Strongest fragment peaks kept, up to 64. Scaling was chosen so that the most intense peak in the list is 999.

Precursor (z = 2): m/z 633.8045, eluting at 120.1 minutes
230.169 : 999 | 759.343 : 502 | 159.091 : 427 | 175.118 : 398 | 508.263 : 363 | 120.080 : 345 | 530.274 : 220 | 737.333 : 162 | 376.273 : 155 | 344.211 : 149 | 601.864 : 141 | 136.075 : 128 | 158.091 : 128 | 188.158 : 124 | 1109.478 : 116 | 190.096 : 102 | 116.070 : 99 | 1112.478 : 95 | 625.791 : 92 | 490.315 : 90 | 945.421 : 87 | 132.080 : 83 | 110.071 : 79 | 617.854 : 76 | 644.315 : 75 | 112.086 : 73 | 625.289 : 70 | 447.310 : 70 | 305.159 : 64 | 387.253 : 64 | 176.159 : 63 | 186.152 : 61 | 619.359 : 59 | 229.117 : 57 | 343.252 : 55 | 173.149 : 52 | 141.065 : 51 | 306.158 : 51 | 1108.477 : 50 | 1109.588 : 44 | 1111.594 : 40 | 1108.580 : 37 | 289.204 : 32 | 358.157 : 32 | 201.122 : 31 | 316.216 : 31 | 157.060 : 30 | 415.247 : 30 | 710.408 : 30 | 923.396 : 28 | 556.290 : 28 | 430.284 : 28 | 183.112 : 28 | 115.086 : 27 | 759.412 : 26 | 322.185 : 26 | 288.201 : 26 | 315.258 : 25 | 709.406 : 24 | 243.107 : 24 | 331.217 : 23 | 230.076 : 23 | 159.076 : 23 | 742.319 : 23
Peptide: [TMT6plex]-NADNDWFR
ID confidence: 99%
Modifications: a TMT 6/10/11-plex tag on the N-terminus
Chemical formula: C53[13C]4H80N15[15N]O17
Error: -3.7 ppm
Bonds covered: 7 of 7
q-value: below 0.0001
Annotation: [(230.169, "intact tag"), (759.343, "b5"), (159.091, "W immonium"), (175.118, "y1"), (508.263, "y3"), (120.080, "F immonium"), (530.274, "b3"), (737.333, "y5"), (344.211, "b1"), (158.091, "y1-NH3"), (625.791, "precursor-NH3++ iso1"), (945.421, "b6"), (644.315, "b4"), (112.086, "R-NH3 immonium"), (625.289, "precursor-NH3++"), (305.159, "y2-NH3"), (387.253, "a2"), (316.216, "a1"), (415.247, "b2"), (923.396, "y7"), (322.185, "y2"), (230.076, "internal-DN"), (742.319, "b5-NH3")]

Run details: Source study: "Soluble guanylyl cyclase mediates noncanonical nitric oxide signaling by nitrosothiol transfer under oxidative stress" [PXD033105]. Organisms in this study: Mus musculus and Rattus norvegicus. Proteins were subjected to digestion with trypsin. The mass spectrometer was Q Exactive HF.